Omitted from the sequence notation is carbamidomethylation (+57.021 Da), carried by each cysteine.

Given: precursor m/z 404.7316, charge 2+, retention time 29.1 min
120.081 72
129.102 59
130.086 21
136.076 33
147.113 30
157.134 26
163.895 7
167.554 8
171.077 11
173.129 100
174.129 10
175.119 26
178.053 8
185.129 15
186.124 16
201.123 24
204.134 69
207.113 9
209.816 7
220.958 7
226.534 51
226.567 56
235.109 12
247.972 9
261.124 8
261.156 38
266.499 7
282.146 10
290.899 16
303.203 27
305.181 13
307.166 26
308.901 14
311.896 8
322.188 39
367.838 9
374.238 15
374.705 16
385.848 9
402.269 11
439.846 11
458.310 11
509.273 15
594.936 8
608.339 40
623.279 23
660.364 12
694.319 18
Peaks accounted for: 129.102 is y1-H2O; 130.086 is y1-NH3; 136.076 is Imm-Y; 147.113 is y1; 173.129 is a2; 186.124 is y2-H2O; 201.123 is b2; 204.134 is y2; 261.156 is y3; 374.238 is y4; 608.339 is y6
Potential peptides: {"SLAYIGGK": 0.98}
Chemical formula: C37H61N9O11; Matched intensity: 41%; Order not fixed by the main ion series: S1-L2, A3-Y4

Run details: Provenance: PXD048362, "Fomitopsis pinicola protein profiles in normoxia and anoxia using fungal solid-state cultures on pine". Taxon: Fomitopsis pinicola. Protein digestion was performed with trypsin. Data acquired on Orbitrap Exploris 480.